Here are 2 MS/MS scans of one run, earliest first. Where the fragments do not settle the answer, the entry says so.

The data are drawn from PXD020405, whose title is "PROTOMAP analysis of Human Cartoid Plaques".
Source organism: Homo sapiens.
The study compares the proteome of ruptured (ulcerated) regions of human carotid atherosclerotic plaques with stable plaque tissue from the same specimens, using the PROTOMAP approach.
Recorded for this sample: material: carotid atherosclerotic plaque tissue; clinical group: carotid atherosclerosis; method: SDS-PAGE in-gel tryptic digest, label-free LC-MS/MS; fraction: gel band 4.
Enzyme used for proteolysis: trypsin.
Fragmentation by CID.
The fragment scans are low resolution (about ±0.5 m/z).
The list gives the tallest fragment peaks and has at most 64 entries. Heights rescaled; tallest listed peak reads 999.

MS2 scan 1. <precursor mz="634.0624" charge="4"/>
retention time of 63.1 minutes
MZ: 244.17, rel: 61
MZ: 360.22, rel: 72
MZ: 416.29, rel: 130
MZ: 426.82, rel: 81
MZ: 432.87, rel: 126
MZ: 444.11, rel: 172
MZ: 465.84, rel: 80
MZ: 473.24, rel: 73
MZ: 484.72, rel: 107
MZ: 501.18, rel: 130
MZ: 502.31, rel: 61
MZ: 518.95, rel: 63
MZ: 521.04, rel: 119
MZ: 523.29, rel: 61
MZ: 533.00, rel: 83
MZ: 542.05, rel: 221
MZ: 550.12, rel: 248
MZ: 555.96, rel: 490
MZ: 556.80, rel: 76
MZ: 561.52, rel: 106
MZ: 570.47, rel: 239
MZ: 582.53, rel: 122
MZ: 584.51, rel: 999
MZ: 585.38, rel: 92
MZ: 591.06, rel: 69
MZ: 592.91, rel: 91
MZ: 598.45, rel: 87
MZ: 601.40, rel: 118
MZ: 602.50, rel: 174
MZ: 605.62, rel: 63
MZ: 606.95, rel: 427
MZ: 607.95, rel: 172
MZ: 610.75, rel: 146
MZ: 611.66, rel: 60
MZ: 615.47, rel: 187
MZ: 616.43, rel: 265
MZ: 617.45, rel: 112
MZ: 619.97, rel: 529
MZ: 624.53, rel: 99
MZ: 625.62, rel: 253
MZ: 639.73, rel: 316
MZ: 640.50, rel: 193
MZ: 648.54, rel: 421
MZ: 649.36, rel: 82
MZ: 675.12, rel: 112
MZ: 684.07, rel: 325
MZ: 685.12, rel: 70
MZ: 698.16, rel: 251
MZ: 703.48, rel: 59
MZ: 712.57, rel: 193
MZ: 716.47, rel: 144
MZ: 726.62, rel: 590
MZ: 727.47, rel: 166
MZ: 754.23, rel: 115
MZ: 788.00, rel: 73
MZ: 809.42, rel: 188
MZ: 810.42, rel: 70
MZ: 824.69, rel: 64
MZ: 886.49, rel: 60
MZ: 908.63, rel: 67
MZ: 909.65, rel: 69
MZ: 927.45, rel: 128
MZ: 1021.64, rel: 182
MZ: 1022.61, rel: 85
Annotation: 360.22 y3 | 555.96 y11^2+ | 584.51 y12^2+ | 648.54 y13^2+ | 432.87 y13^3+ | 465.84 y14^3+ | 726.62 y15^2+ | 484.72 y15^3+ | 824.69 y17^2+ | 550.12 y17^3+ | 909.65 y19^2+ | 606.95 y19^3+ | 754.23 y24^3+ | 788.00 y25^3+ | 716.47 b8 | 886.49 b10 | 542.05 b12^2+ | 570.47 b13^2+ | 619.97 b14^2+ | 684.07 b15^2+ | 712.57 b16^2+ | 703.48 b16-18^2+ | 675.12 b15-18^2+ or y6
Best candidate: GDTGAKGEP(+15.99)GPVGVQGPP(+15.99)GPAGEEGKR
Assignment confidence: tentative, 60%
Lower-ranked matches: GDTGAKGEP(+15.99)GPVGVQGPPGP(+15.99)AGEEGKR (doubtful, 10%)
Localization is not certain.
Observed mass: 2532.220 Da

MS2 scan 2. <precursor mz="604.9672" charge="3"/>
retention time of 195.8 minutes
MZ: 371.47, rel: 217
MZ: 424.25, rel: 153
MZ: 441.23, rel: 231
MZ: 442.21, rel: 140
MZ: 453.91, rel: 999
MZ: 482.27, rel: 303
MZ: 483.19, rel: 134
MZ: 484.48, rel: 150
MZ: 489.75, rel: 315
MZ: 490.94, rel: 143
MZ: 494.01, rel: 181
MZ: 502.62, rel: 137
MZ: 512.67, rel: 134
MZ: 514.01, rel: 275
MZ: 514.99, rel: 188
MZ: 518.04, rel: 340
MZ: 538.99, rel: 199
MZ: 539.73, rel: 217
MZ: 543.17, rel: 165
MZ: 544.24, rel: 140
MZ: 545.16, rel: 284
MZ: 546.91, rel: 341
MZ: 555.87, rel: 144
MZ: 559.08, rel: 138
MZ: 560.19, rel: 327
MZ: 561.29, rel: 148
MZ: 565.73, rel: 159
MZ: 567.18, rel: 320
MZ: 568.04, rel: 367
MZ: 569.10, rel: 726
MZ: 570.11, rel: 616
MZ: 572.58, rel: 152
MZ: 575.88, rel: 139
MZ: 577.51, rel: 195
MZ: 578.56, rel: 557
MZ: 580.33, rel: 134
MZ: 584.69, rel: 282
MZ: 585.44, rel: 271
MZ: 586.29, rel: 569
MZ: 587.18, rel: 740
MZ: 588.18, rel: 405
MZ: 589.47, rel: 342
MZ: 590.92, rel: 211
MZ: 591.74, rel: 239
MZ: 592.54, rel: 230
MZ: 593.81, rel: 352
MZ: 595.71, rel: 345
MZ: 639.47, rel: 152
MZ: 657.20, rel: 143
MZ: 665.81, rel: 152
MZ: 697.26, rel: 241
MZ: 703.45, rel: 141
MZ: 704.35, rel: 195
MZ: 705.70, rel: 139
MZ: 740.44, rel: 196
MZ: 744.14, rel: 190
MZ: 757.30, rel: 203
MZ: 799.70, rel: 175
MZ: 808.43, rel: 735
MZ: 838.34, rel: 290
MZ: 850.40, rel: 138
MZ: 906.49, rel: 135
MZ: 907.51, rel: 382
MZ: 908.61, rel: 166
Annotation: 639.47 y7 | 906.49 y10 | 453.91 y10^2+ | 482.27 y11^2+ | 518.04 y12^2+ | 424.25 b5 | 850.40 b10 | 907.51 b11 | 908.61 b11 iso1
Best candidate: VGPP(+15.99)GPSGNAGPP(+15.99)GPP(+15.99)GPAGK
Assignment confidence: doubtful, 30%
Observed mass: 1811.880 Da